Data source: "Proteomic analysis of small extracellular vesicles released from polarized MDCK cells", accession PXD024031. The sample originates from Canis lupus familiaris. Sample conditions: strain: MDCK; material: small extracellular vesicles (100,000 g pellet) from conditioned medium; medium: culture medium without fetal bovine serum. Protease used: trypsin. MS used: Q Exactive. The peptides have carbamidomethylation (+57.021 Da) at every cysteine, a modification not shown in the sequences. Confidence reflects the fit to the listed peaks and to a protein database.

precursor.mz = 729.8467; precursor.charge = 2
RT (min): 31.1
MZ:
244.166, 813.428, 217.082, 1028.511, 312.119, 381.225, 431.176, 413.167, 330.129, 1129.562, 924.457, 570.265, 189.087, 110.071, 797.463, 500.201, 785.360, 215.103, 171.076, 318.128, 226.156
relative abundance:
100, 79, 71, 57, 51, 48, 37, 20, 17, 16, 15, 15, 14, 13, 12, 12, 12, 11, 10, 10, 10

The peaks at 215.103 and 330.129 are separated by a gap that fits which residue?
With a residue mass of 115.027, aspartate (D) matches the gap of 115.026.

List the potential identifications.
[Acetyl]-ATDTSQGEFVHPK
Reliability: 0.99

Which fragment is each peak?
y2: 244.166
y3: 381.225
y7: 813.428
y9: 1028.511
y10: 1129.562
b2: 215.103
b3: 330.129
b4: 431.176
y2-H2O: 226.156
y8-NH3: 924.457
b3-H2O: 312.119
b4-H2O: 413.167
b5-H2O: 500.201
int TS-H2O: 171.076
int TS: 189.087
int TD: 217.082
int TDT: 318.128
immonium H: 110.071

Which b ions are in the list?
b2, b3 and b4.

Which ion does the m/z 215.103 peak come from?
Peak at m/z 215.103, assigned b2: the first 2 residues (AT), charge 1+.

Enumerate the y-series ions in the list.
y2, y3, y7, y9 and y10.